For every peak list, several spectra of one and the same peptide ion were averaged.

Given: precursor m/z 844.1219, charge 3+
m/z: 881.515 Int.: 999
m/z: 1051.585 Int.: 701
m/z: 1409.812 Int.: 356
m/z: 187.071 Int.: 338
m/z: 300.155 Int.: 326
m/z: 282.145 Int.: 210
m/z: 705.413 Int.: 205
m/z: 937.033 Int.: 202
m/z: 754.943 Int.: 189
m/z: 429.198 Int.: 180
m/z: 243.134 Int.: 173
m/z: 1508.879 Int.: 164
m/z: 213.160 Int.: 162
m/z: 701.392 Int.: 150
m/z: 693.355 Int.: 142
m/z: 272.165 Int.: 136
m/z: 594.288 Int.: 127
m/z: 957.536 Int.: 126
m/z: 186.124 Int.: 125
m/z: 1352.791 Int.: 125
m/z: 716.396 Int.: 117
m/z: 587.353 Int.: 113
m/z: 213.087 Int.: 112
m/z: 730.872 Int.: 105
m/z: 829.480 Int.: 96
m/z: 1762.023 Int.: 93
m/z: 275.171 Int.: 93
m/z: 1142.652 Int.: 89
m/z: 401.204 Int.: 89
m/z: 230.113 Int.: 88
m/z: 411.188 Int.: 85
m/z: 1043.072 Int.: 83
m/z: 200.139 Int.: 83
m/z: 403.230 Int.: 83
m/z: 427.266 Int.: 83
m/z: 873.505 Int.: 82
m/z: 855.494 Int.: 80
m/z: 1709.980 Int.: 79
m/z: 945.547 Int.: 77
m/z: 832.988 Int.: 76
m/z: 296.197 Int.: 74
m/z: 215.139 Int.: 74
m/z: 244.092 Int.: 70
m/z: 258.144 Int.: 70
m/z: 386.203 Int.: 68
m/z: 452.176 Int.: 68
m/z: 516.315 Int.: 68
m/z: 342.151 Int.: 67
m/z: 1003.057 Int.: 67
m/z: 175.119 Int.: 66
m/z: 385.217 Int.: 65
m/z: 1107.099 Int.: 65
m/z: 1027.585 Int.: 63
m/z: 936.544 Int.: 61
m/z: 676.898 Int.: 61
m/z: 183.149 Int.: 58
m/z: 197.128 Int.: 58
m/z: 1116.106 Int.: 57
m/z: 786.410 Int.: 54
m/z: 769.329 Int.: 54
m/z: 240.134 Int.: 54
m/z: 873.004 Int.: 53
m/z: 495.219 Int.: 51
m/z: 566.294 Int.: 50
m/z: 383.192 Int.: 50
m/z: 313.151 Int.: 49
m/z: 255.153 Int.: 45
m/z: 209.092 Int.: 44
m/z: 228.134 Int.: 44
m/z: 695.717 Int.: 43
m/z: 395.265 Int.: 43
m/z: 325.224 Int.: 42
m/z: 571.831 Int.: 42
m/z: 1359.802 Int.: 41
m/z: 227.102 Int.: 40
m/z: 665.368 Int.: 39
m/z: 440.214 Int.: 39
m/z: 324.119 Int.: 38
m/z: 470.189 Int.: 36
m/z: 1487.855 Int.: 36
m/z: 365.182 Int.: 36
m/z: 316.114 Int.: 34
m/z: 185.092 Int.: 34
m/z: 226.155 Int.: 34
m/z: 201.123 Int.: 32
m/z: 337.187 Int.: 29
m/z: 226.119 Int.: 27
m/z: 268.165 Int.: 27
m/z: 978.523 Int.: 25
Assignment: EGIEPDQPGVVGPIKQIEALQQKG
ID confidence: probable
Molecular formula: C111H184N30O37; Calculated mass: 2529.3439 Da; Explained intensity: 65%; Bond coverage: 11 of 23; Residues the ladder does not order: E1-G2, G9-V10, P13-I14, K15-G24
Assignments:
1142.652	y10+
571.831	y10++
1352.791	y12+
676.898	y12++
1409.812	y13+
705.413	y13++
1508.879	y14+
754.943	y14++
832.988	y16++
1762.023	y17+
881.515	y17++
945.547	y18++
1003.057	y19++
1051.585	y20++
1116.106	y21++
187.071	b2+
300.155	b3+
429.198	b4+
769.329	b7+
186.124	y2-H2O+
873.004	y17-NH3++
936.544	y18-H2O++
937.033	y18-NH3++
1043.072	y20-NH3++
1107.099	y21-H2O++
282.145	b3-H2O+
411.188	b4-H2O+
401.204	a4+
185.092	internal PD-CO
209.092	internal EP-H2O
213.087	internal PD
215.139	internal IE-CO
226.119	internal QP
227.102	internal EP
243.134	internal IE
244.092	internal DQ
268.165	internal GPI
385.217	internal QQK
470.189	internal EPDQ
495.219	internal PDQPG
594.288	internal PDQPGV
873.505	y17-NH3++ 13C

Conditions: The sample originates from Escherichia coli. Fragment ions were generated by HCD.